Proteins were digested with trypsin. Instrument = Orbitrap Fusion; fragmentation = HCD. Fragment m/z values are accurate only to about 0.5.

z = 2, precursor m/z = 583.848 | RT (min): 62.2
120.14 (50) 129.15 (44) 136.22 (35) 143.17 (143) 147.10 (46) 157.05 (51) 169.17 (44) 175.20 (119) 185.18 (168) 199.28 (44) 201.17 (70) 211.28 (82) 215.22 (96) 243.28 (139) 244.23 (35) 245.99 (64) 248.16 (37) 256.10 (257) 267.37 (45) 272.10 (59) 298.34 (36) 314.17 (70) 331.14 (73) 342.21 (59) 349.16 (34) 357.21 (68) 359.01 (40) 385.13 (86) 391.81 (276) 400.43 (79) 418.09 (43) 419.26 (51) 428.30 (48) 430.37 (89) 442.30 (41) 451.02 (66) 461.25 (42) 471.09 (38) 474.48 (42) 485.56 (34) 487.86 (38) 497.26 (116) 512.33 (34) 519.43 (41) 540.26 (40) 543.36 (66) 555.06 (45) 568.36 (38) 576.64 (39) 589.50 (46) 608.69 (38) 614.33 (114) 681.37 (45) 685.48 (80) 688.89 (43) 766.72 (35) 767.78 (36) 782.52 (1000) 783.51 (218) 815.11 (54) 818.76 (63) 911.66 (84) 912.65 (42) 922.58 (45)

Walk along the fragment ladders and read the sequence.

The 2+ precursor at m/z 583.848 corresponds to a neutral mass of 1165.681 Da.

Reading from the C-terminal end, the y series starts at water plus a proton (19.018):
y1 175.20: +156.18 = R
y(n) 430.37: +255.17 = maybe R + V; order not shown
y(n) 543.36: +112.99 = L/I
y(n) 614.33: +70.97 = A
y(n) 685.48: +71.15 = A
y(n) 782.52: +97.04 = P
y(n) 911.66: +129.14 = E
Intact peptide (MH+) less the final y ion: 255.03 = maybe R + V; order not shown

Stepping through the b ions from the N-terminus, beginning from a proton (1.007):
b2 143.17: +142.16 = possibly A + A
b3 256.10: +112.93 = L/I
b4 385.13: +129.03 = E

Reading, N- to C-terminus: (142.16 Da)LEPAAL(255.17 Da)R (unresolved stretches are given as masses). L is written for L/I.

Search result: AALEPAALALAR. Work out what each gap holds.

The gap of 142.16 is AA, calculated 142.074.
The gap of 255.17 is ALA, calculated 255.158.
Its calculated mass is 1165.682 Da, and the precursor gives 1165.681.

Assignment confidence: 99%
Peak annotations: 175.20 -> y1+, 430.37 -> y4+, 543.36 -> y5+, 614.33 -> y6+, 685.48 -> y7+, 782.52 -> y8+, 391.81 -> y8++, 911.66 -> y9+, 143.17 -> b2+, 256.10 -> b3+, 385.13 -> b4+, 342.21 -> y3-NH3+, 357.21 -> a4+, 783.51 -> y8+ isotope, 912.65 -> y9+ isotope